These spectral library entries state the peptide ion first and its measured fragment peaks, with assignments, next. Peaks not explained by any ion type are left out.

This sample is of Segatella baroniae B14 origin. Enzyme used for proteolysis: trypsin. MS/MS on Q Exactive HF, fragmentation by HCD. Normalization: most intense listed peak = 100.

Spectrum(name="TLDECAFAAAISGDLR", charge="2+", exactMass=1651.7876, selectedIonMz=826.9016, moz=[120.081,175.120,187.144,201.123,215.139,229.118,245.077,288.203,330.166,348.086,358.159,419.122,459.208,460.255,530.256,547.284,615.244,633.255,660.369,731.405,762.313,780.329,802.442,833.346,873.479,1020.547,1091.583,1194.594,1305.624,1323.637,1438.660], height=[13,8,57,5,17,10,15,66,20,17,4,10,4,10,5,33,14,8,33,50,6,4,79,5,100,79,50,43,4,19,48], annotation=["imm(F)","y1","a2","int(IS)","b2","int(LD)","int(DE)","y2","b3","int(DEC)","int(LDE)","int(DECA)","b4","y4","y5-NH3","y5","b6-H2O","b6","y6","y7","b7-H2O","b7","y8","b8-H2O","y9","y10","y11","y12","y13-H2O","y13","y14"])
Confidence: confident, 99%

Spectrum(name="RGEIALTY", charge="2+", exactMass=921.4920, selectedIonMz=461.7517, moz=[74.061,86.097,136.075,182.081,265.118,283.128,343.172,371.217,378.202,452.747,456.256,499.299,527.293,612.382,640.377,713.429,723.415,741.424], height=[25,100,30,38,5,20,4,3,3,6,6,6,27,19,22,6,4,6], annotation=["imm(T)","imm(L/I)","imm(Y)","y1","y2-H2O","y2","b3","b7++","y3-H2O","precursor-H2O++","b4","a5","b5","a6","b6","a7","b7-H2O","b7"])
Confidence: confident, 98%

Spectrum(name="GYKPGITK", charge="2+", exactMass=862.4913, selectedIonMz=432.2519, moz=[70.066,74.061,84.081,86.097,101.108,129.102,130.086,136.076,147.113,155.081,193.097,201.123,221.092,230.150,248.161,249.161,268.166,292.166,313.697,322.213,331.178,361.245,369.213,396.263,418.266,497.309,515.319,643.414], height=[4,3,27,30,2,100,13,20,26,8,31,2,3,4,12,3,9,3,4,4,2,2,5,2,4,6,37,9], annotation=["imm(P)","imm(T)","imm(K-NH3)","imm(L/I)","imm(K)","y1-H2O","y1-NH3","imm(Y)","y1","int(PG)","a2","y4-NH3++","b2","y2-H2O","y2","y5-H2O++","int(PGI)","int(YK)","y6-NH3++","y6++","b3-H2O","y3","int(PGIT)","int(KPGI)","y4","y5-H2O","y5","y6"])
Confidence: confident, 99%